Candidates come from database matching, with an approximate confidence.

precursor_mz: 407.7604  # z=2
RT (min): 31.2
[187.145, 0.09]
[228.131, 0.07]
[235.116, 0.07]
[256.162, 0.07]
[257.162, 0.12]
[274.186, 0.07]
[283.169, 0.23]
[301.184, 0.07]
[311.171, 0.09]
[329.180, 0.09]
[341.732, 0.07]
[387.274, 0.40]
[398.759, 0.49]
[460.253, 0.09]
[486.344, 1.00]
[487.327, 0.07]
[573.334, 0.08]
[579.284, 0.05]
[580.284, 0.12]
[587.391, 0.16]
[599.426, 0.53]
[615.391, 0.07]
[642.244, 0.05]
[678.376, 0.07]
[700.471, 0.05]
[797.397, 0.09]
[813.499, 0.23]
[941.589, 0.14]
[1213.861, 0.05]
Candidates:
1) GGTLVLVR | 99%
Mods: none | Calculated monoisotopic mass: 813.5072 Da | Precursor mass error: -1.2 ppm | Share of listed intensity explained: 61% | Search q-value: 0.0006 | Taxon: Mus musculus | Observed mass: 813.506 Da | Order not fixed by the main ion series: V7-R8
Peak identities:
mz,ion
257.162,y2-17
274.186,y2
311.171,b4-18
329.180,b4
341.732,y6-18(2+)
387.274,y3
398.759,precursor-18(2+)
486.344,y4
599.426,y5
700.471,y6

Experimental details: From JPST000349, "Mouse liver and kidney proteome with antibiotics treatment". The specimen is from Mus musculus. The sample was digested using trypsin. The data come from TripleTOF 5600.